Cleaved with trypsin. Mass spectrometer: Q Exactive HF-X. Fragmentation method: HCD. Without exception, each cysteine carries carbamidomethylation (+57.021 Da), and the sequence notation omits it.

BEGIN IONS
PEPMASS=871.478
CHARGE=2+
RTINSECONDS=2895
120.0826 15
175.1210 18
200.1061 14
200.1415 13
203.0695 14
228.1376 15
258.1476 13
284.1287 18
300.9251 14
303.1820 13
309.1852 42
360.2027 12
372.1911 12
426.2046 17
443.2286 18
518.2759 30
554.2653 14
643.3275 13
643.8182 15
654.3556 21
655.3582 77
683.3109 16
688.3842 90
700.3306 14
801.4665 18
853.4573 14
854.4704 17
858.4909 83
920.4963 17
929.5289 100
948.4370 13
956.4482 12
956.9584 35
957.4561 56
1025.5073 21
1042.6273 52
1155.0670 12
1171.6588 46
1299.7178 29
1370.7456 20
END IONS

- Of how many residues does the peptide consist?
  17 residues long.

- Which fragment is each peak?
  175.1210  y1
200.1061  AQ internal
228.1376  GIG internal
258.1476  b3
303.1820  y2
372.1911  b4
426.2046  b5-NH3
443.2286  b5
518.2759  y4
554.2653  b6-NH3
683.3109  b7-NH3
688.3842  y6
700.3306  b7
801.4665  y7
858.4909  y8
929.5289  y9
1042.6273  y10
1171.6588  y11
1299.7178  y12
1370.7456  y13

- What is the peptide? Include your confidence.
  TGVNAQEIAGIGITNQR
Confidence: 0.99

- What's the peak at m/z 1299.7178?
  m/z 1299.7178 is identified as y12, representing the last 12 residues (QEIAGIGITNQR), charge 1+.

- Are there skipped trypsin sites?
  No.

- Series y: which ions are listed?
  y1, y2, y4, y6, y7, y8, y9, y10, y11, y12 and y13.